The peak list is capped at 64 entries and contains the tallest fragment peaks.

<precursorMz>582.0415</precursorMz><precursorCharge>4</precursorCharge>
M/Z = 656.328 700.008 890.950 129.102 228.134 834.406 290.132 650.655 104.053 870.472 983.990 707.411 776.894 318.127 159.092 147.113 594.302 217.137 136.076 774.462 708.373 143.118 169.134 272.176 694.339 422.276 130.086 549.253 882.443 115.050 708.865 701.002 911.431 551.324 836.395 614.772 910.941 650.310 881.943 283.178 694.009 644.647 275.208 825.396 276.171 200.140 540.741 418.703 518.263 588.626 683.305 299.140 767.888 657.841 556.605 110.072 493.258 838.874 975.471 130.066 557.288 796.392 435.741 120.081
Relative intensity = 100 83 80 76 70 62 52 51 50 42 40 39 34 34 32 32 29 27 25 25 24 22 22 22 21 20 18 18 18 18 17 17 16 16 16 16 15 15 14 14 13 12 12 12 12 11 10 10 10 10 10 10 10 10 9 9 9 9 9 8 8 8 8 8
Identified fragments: imm. M = 104.053 | imm. H = 110.072 | b2 = 115.050 | imm. F = 120.081 | y1-H2O = 129.102 | y1-NH3 = 130.086 | imm. Y = 136.076 | y1 = 147.113 | imm. W = 159.092 | a3 = 200.140 | b3 = 228.134 | y2 = 275.208 | internal-FK = 276.171 | internal-MW-CO = 290.132 | internal-MW = 318.127 | y3 = 422.276 | y7++ = 435.741 | y8++ = 493.258 | y13+++ = 518.263 | y4 = 551.324 | y14+++ = 556.605 | y15+++ = 594.302 | y16+++ = 656.328 | y11++ = 657.841 | y17+++ = 700.008 | y6 = 707.411 | y13-H2O++ = 767.888 | y13++ = 776.894 | y14-H2O++ = 825.396 | y14++ = 834.406 | y7 = 870.472 | y15-H2O++ = 881.943 | y15-NH3++ = 882.443 | y15++ = 890.950 | y16-NH3++ = 975.471 | y16++ = 983.990
Putative IDs:
* GGLMWLDHTSNKDYGVEFKK (confidence 99%)
Mods: none
Calculated monoisotopic mass: 2324.1260 Da
Error: +4.7 ppm
Explained intensity: 71%
Backbone bonds with an ion: 14 of 19
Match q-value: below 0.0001
Protein: Tat (Twin-arginine translocation) pathway signal sequence domain protein (Celly_2589, F0RIR2)
Species: Cellulophaga lytica
Observed mass: 2324.137 Da
Residues the ladder does not order: H8-T9, S10-K12, G15-V16

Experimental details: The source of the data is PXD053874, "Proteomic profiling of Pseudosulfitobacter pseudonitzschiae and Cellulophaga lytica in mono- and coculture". Organisms in this study: Cellulophaga lytica and Pseudosulfitobacter pseudonitzschiae. Cells harvested from RMAR agar plates, lysed in SDS/DTT buffer by sonication, digested using protein aggregation capture on microparticles; nano-LC (nLC1000) Orbitrap Exploris 480 data-dependent MS/MS, label-free quantification with MaxQuant. Conditions of this sample: material: cells from agar colonies; medium: RMAR agar (1.2% agar). The protease used was trypsin. Instrument and fragmentation method: Orbitrap Exploris 480, HCD.